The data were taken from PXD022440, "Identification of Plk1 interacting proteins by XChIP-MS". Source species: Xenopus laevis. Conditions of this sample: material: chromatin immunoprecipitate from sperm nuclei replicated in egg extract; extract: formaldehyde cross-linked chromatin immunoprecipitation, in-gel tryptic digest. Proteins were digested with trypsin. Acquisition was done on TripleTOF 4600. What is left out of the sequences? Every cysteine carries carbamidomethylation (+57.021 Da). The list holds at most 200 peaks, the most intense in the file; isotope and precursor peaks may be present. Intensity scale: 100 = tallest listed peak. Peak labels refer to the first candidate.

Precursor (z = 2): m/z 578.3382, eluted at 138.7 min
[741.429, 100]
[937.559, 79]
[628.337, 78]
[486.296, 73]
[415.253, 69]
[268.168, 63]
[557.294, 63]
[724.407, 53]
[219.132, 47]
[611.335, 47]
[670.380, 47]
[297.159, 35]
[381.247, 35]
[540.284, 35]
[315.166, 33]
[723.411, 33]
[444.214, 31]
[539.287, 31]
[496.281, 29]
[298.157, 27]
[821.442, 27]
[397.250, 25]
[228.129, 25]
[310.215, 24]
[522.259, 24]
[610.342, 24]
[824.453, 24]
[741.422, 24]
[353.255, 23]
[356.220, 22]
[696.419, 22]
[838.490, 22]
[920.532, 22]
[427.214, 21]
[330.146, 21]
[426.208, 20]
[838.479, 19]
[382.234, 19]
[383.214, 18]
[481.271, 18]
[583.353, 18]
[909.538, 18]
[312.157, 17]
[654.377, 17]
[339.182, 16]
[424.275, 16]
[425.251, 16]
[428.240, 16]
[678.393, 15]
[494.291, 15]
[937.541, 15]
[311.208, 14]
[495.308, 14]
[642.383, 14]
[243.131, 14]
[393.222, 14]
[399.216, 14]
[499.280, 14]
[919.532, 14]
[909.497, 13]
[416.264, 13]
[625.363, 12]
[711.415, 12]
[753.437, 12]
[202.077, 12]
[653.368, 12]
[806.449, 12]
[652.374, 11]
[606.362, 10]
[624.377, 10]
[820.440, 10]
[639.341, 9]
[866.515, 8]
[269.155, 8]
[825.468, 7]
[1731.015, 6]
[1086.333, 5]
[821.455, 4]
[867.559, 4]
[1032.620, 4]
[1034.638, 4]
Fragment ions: 219.132 [y2], 268.168 [internal APV], 297.159 [b3-18], 310.215 [internal PVL], 315.166 [b3], 356.220 [internal IEI], 397.250 [y4-18], 415.253 [y4], 444.214 [internal NSIE], 486.296 [y5], 539.287 [b5-18], 557.294 [b5], 642.383 [a6], 652.374 [b6-18], 670.380 [b6], 723.411 [b7-18], 741.422 [b7], 821.442 [b8-17], 838.479 [b8], 919.532 [b9-18], 920.532 [b9-17], 937.541 [b9], 1032.620 [b10-18]
Best hit: INSIEIAPVLS
ID confidence: confident
Modified residues: none | Molecular formula: C52H90N12O17 | Theoretical neutral mass: 1154.6547 Da | Error: +6.2 ppm | Share of listed intensity explained: 38% | From protein: Large ribosomal subunit protein bL21m (mrpl21.L, Q3KPT2) | Location: 191-201 | Organism: Xenopus laevis | Observed mass: 1154.662 Da | Order taken from the database: I1-S3, I4-E5, L10-S11